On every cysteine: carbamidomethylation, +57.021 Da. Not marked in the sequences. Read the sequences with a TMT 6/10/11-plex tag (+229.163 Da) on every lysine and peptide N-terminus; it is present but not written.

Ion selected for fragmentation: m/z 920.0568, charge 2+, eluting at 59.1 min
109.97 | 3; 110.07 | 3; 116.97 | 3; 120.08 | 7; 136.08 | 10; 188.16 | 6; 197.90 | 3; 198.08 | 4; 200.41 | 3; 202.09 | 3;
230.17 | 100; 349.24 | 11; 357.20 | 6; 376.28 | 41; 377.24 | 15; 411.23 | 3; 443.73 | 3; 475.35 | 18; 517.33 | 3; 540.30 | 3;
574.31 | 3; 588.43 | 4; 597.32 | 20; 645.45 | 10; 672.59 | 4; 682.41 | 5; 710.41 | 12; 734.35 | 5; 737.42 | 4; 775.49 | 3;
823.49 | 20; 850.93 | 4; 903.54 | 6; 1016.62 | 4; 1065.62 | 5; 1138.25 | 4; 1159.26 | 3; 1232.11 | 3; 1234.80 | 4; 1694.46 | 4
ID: FYGLLLEEGIVK
Probability correct: 99%
Calculated monoisotopic mass: 1838.0959 Da; Mass error: +1.7 ppm; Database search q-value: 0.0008; From protein: non-specific serine/threonine protein kinase (Rps6ka2, A0AAQ4VMS3); Location: 12-23; Protein's organism: Mus musculus; Neutral mass: 1838.099 Da; Order not fixed by the main ion series: none
Marked peaks: imm F = 120.08 | imm Y = 136.08 | cleaved tag = 230.17 | a1 = 349.24 | y1 = 376.28 | b1 = 377.24 | y2 = 475.35 | b2 = 540.30 | y3 = 588.43 | b3 = 597.32 | y4 = 645.45 | a4 = 682.41 | b4 = 710.41 | b5 = 823.49 | y6 = 903.54 | y7 = 1016.62 | b7 = 1065.62

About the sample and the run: Sample organism: Mus musculus. Conditions of this sample: strain: C57BL/6 background; material: tibialis anterior muscle; health: mixed: healthy and Duchenne muscular dystrophy models; time: 16 weeks of age; multiplexed genotypes: wild type, mdx, mdx52 (3 mice each); fraction: IEF fraction 59. Digest: trypsin. Spectra from Q Exactive, fragmentation method HCD.